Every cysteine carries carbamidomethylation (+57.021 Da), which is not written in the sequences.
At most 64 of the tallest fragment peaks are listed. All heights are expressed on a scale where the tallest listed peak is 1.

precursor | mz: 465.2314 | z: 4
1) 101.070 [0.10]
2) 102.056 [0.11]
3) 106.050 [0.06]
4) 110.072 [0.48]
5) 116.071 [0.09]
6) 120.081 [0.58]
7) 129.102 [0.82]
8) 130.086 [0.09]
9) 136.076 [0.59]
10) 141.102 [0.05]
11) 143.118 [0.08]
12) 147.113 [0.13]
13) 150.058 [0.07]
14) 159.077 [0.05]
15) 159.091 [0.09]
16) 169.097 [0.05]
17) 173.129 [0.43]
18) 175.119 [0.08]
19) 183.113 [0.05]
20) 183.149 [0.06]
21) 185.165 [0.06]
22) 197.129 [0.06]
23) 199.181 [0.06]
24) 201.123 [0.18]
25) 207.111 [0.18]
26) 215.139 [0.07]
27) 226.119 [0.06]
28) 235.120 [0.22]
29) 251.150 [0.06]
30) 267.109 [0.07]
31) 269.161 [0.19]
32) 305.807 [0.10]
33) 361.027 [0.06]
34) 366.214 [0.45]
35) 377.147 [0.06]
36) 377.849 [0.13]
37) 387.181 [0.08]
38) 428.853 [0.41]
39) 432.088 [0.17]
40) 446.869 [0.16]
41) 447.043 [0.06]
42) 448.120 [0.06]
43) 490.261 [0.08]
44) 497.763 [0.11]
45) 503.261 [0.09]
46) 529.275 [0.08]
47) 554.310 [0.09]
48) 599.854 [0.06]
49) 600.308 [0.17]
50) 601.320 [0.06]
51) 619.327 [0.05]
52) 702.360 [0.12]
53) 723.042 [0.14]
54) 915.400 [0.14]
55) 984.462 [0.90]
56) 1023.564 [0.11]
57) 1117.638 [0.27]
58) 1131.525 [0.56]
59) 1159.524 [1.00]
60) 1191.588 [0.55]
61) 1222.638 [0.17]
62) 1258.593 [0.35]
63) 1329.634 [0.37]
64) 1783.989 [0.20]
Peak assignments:
102.056,imm E
110.072,imm H
120.081,imm F
136.076,imm Y
251.150,y(2)-H2O
267.109,b(2)
269.161,y(2)
305.807,b(7)^3
366.214,y(3)
387.181,b(9)^3
529.275,y(4)
600.308,y(5)
915.400,b(7)
1131.525,a(9)
1159.524,b(9)
1258.593,b(10)
1329.634,b(11)
ID: HEEHERPPFVAYPHL - 0.99
Modifications: none; Elemental formula: C86H120N24O23; Intensity explained: 42%; Bond coverage: 7 of 14; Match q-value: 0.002; Organism: Mus musculus; Neutral mass: 1856.896 Da; Residues whose order the peaks leave open: H1-E2, E3-P7, P8-F9, H14-L15

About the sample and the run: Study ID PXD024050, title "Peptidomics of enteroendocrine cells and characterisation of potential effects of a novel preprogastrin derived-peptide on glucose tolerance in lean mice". This sample is of Mus musculus origin. The peptides were measured without protease digestion. These spectra were measured on Q Exactive.